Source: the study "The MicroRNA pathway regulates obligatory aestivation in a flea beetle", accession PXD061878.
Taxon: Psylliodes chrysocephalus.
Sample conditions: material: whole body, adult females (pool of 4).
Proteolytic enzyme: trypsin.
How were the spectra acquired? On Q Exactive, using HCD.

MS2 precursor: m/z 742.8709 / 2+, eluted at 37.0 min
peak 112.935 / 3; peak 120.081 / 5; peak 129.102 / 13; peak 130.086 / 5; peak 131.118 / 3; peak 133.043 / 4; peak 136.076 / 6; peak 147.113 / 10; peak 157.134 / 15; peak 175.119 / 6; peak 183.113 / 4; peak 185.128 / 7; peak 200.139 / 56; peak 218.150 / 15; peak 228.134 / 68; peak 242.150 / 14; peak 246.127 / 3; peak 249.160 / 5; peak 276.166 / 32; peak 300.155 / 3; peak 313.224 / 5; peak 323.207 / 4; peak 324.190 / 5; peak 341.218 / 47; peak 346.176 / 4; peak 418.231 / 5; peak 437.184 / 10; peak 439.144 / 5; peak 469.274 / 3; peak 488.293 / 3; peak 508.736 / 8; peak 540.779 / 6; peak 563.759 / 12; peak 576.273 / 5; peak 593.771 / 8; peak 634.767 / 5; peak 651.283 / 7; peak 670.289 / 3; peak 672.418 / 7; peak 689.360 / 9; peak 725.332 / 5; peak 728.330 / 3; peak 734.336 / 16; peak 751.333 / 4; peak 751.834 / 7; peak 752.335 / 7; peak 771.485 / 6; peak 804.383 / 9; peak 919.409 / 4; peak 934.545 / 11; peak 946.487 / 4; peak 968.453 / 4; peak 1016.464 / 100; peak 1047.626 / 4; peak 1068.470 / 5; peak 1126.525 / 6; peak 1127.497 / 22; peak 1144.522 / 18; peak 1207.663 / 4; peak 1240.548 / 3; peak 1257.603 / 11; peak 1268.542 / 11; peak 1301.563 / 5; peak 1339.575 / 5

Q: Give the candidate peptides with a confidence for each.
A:
- NLIQPDDLNADTR (99%)

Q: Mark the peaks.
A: 175.119 = y1, 200.139 = a2, 228.134 = b2, 242.150 = int(IQ), 276.166 = y2, 313.224 = a3, 323.207 = b3-H2O, 324.190 = b3-NH3, 341.218 = b3, 469.274 = b4, 508.736 = y9²⁺, 563.759 = y10-H2O²⁺, 576.273 = y5, 689.360 = y6, 804.383 = y7, 919.409 = y8, 1016.464 = y9, 1127.497 = y10-NH3, 1144.522 = y10, 1257.603 = y11
Probably co-isolated: LYC(cam)IYVAIGQKR (2+), giving 437.184 = b3, 488.293 = y4, 672.418 = y6, 771.485 = y7, 934.545 = y8, 1047.626 = y9, 1207.663 = y10